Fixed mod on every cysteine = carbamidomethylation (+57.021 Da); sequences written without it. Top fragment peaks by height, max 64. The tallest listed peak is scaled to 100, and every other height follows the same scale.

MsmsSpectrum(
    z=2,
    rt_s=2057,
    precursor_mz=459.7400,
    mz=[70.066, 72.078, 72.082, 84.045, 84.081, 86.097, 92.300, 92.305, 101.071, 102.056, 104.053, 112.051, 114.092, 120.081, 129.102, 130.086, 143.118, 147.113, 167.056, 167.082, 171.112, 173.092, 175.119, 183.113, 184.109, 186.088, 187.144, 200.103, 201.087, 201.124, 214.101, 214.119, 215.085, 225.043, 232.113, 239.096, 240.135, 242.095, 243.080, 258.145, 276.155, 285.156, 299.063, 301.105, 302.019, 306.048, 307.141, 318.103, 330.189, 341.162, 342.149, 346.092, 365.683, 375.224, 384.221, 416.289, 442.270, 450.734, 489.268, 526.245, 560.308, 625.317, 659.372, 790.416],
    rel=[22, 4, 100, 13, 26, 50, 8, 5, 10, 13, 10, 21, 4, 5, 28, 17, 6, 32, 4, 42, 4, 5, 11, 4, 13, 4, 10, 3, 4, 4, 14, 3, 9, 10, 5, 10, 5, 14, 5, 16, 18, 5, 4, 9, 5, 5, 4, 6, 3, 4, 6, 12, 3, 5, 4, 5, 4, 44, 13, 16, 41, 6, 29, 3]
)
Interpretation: QMVANVEK (confidence 99%)
PTMs: none
Formula: C38H67N11O13S
Explained intensity: 60%
Bonds covered: 7 of 7
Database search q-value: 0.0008
Residues the ladder does not order: none
What each peak is:
72.082	immonium V
84.045	immonium E-H2O
84.081	immonium K-NH3
101.071	a1+
102.056	immonium E
104.053	immonium M
129.102	y1-H2O+
130.086	y1-NH3+
143.118	int VA-CO
147.113	y1+
171.112	int VA
186.088	int AN
214.119	int NV
232.113	a2+
242.095	b2-H2O+
243.080	b2-NH3+
258.145	y2-H2O+
276.155	y2+
285.156	int VAN
330.189	y6++
341.162	b3-H2O+
342.149	b3-NH3+
375.224	y3+
450.734	prec-H2O++
489.268	y4+
526.245	b5-H2O+
560.308	y5+
625.317	b6-H2O+
659.372	y6+
790.416	y7+

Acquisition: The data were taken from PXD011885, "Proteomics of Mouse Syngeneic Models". Sample organism: Mus musculus. Recorded for this sample: strain: CT26; tumor type: colorectal cancer; extract: membrane-enriched fraction. Proteins were subjected to digestion with trypsin. For these measurements the instrument was Q Exactive and fragmentation was done by HCD.